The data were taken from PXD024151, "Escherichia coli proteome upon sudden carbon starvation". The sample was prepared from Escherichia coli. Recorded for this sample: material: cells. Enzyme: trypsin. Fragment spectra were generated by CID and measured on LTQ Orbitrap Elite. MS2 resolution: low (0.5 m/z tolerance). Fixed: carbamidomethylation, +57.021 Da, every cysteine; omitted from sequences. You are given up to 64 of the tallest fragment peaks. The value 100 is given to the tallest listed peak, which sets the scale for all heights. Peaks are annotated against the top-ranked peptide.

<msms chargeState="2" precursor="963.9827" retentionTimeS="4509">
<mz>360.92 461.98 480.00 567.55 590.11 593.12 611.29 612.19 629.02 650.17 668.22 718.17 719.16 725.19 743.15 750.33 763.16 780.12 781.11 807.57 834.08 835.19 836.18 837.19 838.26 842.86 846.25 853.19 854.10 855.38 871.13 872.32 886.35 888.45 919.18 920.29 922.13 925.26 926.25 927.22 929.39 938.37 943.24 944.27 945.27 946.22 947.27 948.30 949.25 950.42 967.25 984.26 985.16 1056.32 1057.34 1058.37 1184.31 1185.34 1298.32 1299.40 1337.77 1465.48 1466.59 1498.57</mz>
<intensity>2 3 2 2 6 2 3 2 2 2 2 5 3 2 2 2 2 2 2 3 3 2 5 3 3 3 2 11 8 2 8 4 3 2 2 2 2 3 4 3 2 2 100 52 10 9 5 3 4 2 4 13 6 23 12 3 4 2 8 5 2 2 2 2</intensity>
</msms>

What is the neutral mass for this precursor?
1925.951 Da, the result of (m/z minus 1.00728) times 2.

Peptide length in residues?
The peptide is 17 residues long.

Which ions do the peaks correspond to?
461.98: y4
590.11: y5
718.17: y6
846.25: y7
943.24: y8
1056.32: y9
1184.31: y10
1298.32: y11
842.86: y15^2+
629.02: b6
743.15: b7
871.13: b8
984.26: b9
1465.48: b13
925.26: y8-18
926.25: y8-17
725.19: b7-18
853.19: b8-18
967.25: b9-17
719.16: y6 M+1
872.32: b8 M+1
944.27: y8 M+1
985.16: b9 M+1
1057.34: y9 M+1
1185.34: y10 M+1
1299.40: y11 M+1

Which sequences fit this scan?
EIADSLNQLPQQQTDAR
How sure: 99%

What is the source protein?
Miniconductance mechanosensitive channel MscM (mscM, P39285), residues 133 to 149.

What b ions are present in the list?
b6, b7, b8, b9 and b13.

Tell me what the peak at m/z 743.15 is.
mz=743.15; ion=b7; description=the first 7 residues (EIADSLN), charge 1+